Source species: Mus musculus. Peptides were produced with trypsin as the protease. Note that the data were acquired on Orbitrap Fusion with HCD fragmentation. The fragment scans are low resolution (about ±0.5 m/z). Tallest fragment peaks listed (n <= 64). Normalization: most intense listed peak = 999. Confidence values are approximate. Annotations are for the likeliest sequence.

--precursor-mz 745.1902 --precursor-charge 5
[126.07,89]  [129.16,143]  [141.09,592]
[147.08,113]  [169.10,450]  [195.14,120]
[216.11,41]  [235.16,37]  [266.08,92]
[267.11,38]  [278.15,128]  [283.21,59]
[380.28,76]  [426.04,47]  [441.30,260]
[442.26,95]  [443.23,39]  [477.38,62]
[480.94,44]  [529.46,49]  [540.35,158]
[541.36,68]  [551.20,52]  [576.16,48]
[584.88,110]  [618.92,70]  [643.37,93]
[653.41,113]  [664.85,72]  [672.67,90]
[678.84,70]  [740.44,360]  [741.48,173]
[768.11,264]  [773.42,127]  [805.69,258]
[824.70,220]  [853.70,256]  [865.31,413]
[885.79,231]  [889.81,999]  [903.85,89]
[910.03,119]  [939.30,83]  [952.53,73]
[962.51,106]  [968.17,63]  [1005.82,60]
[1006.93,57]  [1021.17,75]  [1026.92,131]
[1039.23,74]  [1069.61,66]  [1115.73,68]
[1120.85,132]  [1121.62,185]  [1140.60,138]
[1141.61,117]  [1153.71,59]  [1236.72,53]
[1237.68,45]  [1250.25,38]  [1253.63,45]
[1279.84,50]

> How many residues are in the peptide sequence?
Residue count: 35.

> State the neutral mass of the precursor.
3720.915 Da, where the mass equals 5 times (m/z − 1.00728).

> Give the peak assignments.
{"y1 +K": 147.08, "y2 +M": 278.15, "y3 +Y": 441.30, "y4 +V": 540.35, "y5 +L": 653.41, "y6 +S": 740.44, "y10": 1140.60, "y11 +L": 1253.63, "y28(3+)": 1026.92, "y31(3+) +PGK": 1120.85, "b2 +AP": 169.10, "b3 +P": 266.08, "y1-H2O": 129.16, "y11-NH3": 1236.72, "a2": 141.09, "y4+i": 541.36, "y6+i": 741.48, "y10+i": 1141.61, "y11-NH3+i": 1237.68}

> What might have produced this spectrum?
- APPPPGKPAAQNVHSEQKLPHDATLGSQQSLVYMK: 0.99

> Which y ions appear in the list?
y1, y2, y3, y4, y5, y6, y10, y11, y28 and y31.